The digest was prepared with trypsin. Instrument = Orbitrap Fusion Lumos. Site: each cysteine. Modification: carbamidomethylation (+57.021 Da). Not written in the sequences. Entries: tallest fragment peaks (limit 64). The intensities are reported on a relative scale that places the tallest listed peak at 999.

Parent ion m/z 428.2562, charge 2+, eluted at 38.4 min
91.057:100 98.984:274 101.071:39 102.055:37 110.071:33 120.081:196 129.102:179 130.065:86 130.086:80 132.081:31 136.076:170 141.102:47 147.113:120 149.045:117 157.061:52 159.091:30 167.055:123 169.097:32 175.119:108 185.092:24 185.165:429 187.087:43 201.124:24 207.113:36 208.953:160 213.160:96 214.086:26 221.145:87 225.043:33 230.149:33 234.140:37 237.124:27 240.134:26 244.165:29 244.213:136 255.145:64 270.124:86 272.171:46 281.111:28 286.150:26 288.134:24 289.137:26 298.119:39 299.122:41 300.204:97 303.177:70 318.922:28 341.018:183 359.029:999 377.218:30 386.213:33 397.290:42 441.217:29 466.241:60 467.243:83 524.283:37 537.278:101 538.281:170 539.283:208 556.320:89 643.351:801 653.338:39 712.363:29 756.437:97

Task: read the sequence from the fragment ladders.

The uncharged mass of the precursor at m/z 428.2562 (2+) is 854.498 Da.

The y-ion series, read from the C-terminus, with a start of 19.018 (water plus a proton):
y1 175.119: +156.101 = R
y2 272.171: +97.052 = P
y3 386.213: +114.042 = N
y5 556.320: +170.107 = a gap that may be A + V, or G + L/I (this step gives no order)
y6 643.351: +87.031 = S
y7 756.437: +113.086 = L/I
The gap from the last y ion to the whole peptide (MH+) is 99.07, which corresponds to V

These singly charged ions give only part of the sequence: VLS[170.107]NPR. Any L could be I.

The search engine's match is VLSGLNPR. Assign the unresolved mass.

170.107: GL, 170.106 by calculation
Calculated mass 854.497 Da; observed 854.498 Da.

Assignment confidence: 99%
Ion assignments: 175.119: y1 | 185.165: a2 | 213.160: b2 | 255.145: y2-NH3 | 272.171: y2 | 386.213: y3 | 556.320: y5 | 643.351: y6 | 756.437: y7